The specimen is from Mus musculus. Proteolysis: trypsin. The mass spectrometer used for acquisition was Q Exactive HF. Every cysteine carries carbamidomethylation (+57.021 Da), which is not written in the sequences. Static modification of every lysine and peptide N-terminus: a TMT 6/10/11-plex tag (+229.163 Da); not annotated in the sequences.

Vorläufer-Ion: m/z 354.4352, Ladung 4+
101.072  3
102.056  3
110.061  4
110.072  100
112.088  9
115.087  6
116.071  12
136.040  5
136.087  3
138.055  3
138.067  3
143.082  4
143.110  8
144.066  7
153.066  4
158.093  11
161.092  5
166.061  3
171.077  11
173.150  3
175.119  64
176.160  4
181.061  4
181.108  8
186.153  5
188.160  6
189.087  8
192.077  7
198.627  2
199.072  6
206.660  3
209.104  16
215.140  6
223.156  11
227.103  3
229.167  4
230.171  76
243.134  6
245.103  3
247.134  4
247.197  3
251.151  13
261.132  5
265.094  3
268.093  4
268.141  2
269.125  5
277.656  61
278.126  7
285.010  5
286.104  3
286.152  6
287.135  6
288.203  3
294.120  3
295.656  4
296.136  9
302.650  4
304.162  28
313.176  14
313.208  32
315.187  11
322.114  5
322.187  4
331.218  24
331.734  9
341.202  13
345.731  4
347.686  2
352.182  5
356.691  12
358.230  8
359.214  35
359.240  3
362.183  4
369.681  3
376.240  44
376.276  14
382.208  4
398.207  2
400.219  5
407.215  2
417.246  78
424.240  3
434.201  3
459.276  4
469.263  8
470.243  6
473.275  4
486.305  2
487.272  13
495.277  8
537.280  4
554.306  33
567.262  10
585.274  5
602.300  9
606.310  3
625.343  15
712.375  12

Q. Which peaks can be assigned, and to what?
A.
- y1, 175.119
- y2, 304.162
- y3, 417.246
- y4, 554.306
- y4^2, 277.656
- y5, 625.343
- y5^2, 313.176
- y6, 712.375
- y6^2, 356.691
- y7^2, 407.215
- b1, 359.214
- b2, 487.272
- b3, 602.300
- y1-NH3, 158.093
- y2-H2O, 286.152
- y2-NH3, 287.135
- y3-NH3, 400.219
- y4-NH3, 537.280
- y6-H2O^2, 347.686
- y7-H2O^2, 398.207
- b2-H2O, 469.263
- b2-NH3, 470.243
- b3-NH3, 585.274
- a1, 331.218
- a2, 459.276
- internal TS-CO, 161.092
- internal TS-H2O, 171.077
- internal AH-CO, 181.108
- internal TS, 189.087
- internal AH, 209.104
- internal LE-CO, 215.140
- internal HL-CO, 223.156
- internal LE, 243.134
- internal HL, 251.151
- internal SAH-H2O, 278.126
- internal SAH, 296.136
- internal AHL, 322.187
- imm(Q), 101.072
- imm(E), 102.056
- imm(H), 110.072
- imm(R-NH3), 112.088
- intact tag, 230.171

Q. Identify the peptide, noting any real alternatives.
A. EQDTSAHLER
Posterior probability: 0.99
Other candidates: none

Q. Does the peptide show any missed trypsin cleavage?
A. Missed sites: 0.

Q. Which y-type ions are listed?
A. y1, y2, y3, y4, y5, y6 and y7.

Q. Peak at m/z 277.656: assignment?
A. It is y4^2 at m/z 277.656: the last 4 residues (HLER), charge 2+.

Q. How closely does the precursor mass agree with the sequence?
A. Calculated m/z 354.4336 implies an error of +4.6 ppm.